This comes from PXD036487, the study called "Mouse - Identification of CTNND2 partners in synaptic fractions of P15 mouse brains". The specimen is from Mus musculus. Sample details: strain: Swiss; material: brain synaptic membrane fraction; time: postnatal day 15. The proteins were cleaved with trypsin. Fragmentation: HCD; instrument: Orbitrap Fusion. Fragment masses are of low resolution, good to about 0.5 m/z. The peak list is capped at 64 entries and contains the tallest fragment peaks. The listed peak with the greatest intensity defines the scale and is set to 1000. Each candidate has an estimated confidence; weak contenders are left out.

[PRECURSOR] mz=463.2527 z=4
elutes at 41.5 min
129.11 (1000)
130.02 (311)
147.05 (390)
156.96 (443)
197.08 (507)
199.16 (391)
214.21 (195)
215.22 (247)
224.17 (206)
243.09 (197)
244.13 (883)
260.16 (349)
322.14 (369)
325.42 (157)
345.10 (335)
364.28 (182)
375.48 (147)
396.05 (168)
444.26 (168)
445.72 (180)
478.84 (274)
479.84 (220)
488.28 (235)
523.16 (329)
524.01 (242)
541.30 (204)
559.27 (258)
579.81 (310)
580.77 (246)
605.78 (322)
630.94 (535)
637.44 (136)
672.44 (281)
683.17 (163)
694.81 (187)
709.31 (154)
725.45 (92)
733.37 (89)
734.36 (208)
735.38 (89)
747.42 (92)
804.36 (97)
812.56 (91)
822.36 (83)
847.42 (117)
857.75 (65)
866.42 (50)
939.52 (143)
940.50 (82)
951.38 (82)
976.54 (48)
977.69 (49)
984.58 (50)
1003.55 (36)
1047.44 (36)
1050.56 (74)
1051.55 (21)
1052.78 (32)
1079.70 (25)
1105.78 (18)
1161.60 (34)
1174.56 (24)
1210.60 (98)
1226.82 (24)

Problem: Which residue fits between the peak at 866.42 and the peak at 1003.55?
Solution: Delta = 137.13; match: histidine (H) (residue mass 137.06).

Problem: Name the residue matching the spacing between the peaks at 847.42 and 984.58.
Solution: With a residue mass of 137.06, histidine (H) matches the gap of 137.16.

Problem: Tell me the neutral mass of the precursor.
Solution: 1848.982 Da, obtained as 4 × (m/z − 1.00728).

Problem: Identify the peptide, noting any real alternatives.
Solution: LLGKEVPEHITEEDLK [99%]

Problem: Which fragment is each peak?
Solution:
129.11,y(1)-H2O
147.05,y(1)
199.16,a(2)
243.09,y(2)-NH3
260.16,y(2)
523.16,y(13)^3+
541.30,b(5)
559.27,b(10)^2+
579.81,y(15)^3+
605.78,y(10)^2+
734.36,y(6)
735.38,y(6) isotope
812.56,y(14)^2+
847.42,y(7)
866.42,b(8)
984.58,y(8)
1003.55,b(9)
1210.60,y(10)

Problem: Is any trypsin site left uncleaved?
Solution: Yes, 1: after K4.

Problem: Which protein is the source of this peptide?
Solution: tRNA methyltransferase 10 homolog C (Trmt10c, Q3UFY8), residues 98 to 113.